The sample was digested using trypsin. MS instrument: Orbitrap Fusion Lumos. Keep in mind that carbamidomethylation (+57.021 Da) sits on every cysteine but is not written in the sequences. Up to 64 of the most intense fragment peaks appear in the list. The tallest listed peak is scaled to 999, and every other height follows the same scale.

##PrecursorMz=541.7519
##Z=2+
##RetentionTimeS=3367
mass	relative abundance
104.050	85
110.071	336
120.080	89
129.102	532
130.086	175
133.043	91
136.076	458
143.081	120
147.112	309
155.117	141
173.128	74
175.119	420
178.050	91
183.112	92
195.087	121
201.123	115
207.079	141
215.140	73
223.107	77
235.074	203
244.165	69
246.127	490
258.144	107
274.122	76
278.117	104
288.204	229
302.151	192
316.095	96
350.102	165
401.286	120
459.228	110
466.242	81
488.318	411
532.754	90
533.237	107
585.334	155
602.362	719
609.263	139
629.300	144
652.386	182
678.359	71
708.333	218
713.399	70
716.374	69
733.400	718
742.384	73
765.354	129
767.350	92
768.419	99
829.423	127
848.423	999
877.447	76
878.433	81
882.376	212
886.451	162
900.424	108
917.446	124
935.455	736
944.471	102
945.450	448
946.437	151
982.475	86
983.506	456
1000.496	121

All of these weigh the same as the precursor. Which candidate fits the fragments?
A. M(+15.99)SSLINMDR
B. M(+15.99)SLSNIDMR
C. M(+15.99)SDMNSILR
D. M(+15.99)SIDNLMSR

Option C, M(+15.99)SDMNSILR.

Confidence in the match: 99%
Peak identities:
ion	m/z
SI-CO internal	173.128
y1	175.119
SI-H2O internal	183.112
SI internal	201.123
a2	207.079
b2	235.074
y2	288.204
b3	350.102
y3	401.286
y8-H2O^2	459.228
y4	488.318
parent-NH3^2	533.237
y5-NH3	585.334
y5	602.362
y6-NH3	716.374
y6	733.400
y7	848.423
y8-H2O	917.446
y8	935.455